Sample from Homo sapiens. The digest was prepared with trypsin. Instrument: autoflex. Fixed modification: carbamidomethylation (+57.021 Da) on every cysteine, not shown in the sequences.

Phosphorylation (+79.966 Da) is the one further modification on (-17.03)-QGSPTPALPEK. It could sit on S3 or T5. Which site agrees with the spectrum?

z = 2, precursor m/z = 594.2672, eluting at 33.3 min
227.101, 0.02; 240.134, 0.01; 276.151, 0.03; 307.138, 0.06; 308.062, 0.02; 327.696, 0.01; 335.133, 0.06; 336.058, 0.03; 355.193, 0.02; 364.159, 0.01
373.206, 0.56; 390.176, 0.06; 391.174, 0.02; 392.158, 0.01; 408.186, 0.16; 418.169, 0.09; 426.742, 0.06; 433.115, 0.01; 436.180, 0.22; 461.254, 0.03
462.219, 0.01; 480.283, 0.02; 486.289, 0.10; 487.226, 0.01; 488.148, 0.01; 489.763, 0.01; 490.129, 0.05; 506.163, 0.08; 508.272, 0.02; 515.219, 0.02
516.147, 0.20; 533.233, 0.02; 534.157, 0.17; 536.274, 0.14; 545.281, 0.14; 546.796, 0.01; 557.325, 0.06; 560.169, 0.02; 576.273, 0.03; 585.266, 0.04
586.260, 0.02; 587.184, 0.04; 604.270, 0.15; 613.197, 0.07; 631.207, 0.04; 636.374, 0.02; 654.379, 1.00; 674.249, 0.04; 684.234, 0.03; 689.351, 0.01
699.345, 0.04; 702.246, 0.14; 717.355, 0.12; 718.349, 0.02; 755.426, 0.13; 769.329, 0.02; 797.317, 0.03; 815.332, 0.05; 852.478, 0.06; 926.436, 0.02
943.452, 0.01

It is S3, and not T5, that fits y8²⁺ at 426.742, y7 at 755.426 and y8 at 852.478. The site is S3, that is, (-17.03)-QGS(+79.97)PTPALPEK.

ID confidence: almost certain
Marked peaks: {"internal PE": 227.101, "y2": 276.151, "a3": 308.062, "y6²⁺": 327.696, "b4-H3PO4": 335.133, "b3": 336.058, "y3-H2O": 355.193, "y3": 373.206, "y8²⁺": 426.742, "b4": 433.115, "b5-H3PO4": 436.180, "y9-H3PO4²⁺": 461.254, "y4": 486.289, "y10-H3PO4²⁺": 489.763, "a5": 506.163, "internal PALPE": 508.272, "b5-H2O": 516.147, "b6-H3PO4": 533.233, "b5": 534.157, "precursor-H3PO4²⁺": 545.281, "y5": 557.325, "precursor-H2O²⁺": 585.266, "b7-H3PO4": 604.270, "b6-H2O": 613.197, "b6": 631.207, "y6-H2O": 636.374, "y6": 654.379, "a7": 674.249, "b7-H2O": 684.234, "b7": 702.246, "b8-H3PO4": 717.355, "y7": 755.426, "b8-H2O": 797.317, "b8": 815.332, "y8": 852.478, "b10-H3PO4": 943.452}